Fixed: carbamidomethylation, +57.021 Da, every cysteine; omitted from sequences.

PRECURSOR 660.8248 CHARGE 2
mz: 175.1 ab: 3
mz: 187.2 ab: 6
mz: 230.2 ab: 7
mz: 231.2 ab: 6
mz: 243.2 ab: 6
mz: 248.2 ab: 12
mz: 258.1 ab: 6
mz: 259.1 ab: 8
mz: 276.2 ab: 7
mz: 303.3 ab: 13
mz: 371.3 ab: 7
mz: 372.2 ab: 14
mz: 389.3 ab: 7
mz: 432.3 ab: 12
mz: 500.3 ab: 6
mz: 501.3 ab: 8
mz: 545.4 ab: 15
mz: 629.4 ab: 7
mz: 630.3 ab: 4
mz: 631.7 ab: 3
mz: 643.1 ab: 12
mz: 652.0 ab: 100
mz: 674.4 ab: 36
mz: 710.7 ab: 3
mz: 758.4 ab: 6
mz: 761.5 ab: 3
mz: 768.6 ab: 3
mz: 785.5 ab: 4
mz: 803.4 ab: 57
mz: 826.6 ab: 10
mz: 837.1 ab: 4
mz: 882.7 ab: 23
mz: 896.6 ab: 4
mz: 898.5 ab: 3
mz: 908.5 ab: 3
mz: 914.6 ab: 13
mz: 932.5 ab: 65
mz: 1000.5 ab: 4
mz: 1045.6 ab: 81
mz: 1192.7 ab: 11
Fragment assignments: 175.1 [y1], 303.3 [y3], 432.3 [y4], 545.4 [y5], 674.4 [y6], 803.4 [y7], 932.5 [y8], 1045.6 [y9], 1192.7 [y10], 276.2 [b2], 389.3 [b3], 785.5 [y7-18], 914.6 [y8-18], 258.1 [b2-18], 259.1 [b2-17], 371.3 [b3-18], 372.2 [b3-17], 500.3 [b4-18], 501.3 [b4-17], 629.4 [b5-18], 758.4 [b6-18], 1000.5 [b8-18], 248.2 [a2], 652.0 [parent-18^2]
Possible peptides:
1. QFLEEEIEGAR [0.99]
Mods: none | Formula: C57H89N15O21 | Theoretical neutral mass: 1319.6357 Da | Bond coverage: 9 of 10 | Observed mass: 1319.635 Da

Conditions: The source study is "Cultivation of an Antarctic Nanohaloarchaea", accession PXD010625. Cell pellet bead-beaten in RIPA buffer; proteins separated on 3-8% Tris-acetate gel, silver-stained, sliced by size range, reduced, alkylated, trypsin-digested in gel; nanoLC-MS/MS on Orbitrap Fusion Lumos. Conditions of this sample: run type: fraction series; organism: Candidatus Nanohaloarchaeum antarcticus with Halorubrum lacusprofundi (enrichment co-culture); material: cells (whole cell protein extract); extract: SDS-PAGE gel slice, in-gel trypsin digest; fraction: gel slice 95-175 kDa. Peptides were generated by digestion with trypsin. Which instrument? Orbitrap Fusion Lumos. Fragment tolerance: 0.5 m/z.